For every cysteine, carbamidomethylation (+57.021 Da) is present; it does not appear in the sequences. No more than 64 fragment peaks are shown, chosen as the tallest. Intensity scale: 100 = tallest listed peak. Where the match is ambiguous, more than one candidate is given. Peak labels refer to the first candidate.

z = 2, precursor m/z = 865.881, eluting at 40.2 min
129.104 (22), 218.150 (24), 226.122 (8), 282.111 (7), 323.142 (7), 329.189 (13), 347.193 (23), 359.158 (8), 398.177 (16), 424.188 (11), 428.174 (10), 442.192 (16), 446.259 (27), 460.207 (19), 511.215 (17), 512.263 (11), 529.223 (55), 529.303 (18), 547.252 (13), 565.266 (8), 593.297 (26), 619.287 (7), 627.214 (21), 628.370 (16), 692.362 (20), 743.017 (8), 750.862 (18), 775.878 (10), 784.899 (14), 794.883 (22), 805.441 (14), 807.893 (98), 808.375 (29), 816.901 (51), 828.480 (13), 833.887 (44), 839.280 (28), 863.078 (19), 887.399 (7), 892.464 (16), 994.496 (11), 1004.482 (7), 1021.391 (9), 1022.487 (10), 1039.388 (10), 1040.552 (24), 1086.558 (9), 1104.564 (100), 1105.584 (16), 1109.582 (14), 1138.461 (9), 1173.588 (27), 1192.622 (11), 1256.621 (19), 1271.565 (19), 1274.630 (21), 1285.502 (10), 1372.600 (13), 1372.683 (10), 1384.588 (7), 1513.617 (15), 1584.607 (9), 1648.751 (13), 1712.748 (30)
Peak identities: {"218.150": "y2+ +AK", "347.193": "y3+ +E", "446.259": "y4+ +V", "593.297": "y5+ +M[+15.9949]", "692.362": "y6+ +V", "805.441": "y7+ +I", "892.464": "y8+ +S", "1104.564": "y10+ +PD", "1271.565": "y11+ +S[+79.9663]", "1372.600": "y12+ +T", "750.862": "y13++ +K", "808.375": "y14++ +D", "359.158": "b3+ +DDK", "460.207": "b4+ +T", "627.214": "b5+ +S[+79.9663]", "839.280": "b7+ +PD", "1039.388": "b9+ +SI", "1138.461": "b10+ +V", "1285.502": "b11+ +M[+15.9949]", "1384.588": "b12+ +V", "1513.617": "b13+ +E", "129.104": "y1-H2O+", "329.189": "y3-H2O+", "529.303": "y5-CH4SO+", "628.370": "y6-CH4SO+", "828.480": "y8-CH4SO+", "1086.558": "y10-H2O+", "1173.588": "y11-H3PO4+", "1274.630": "y12-H3PO4+", "442.192": "b4-H2O+", "529.223": "b5-H3PO4+", "1021.391": "b9-H2O+", "816.901": "parent-H3PO4++", "833.887": "parent-CH4SO++"}
Peptide: DDKTS[+79.9663]PDSIVM[+15.9949]VEAK (0.99)
Modifications: phosphorylation on S5 and oxidation on M11 | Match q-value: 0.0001 | Neutral mass: 1729.747 Da | Order not shown by the fragments: P6-D7, A14-K15

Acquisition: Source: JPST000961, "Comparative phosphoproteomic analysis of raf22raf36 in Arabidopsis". Sample organism: Arabidopsis thaliana. enzyme=trypsin. The instrument was TripleTOF 5600.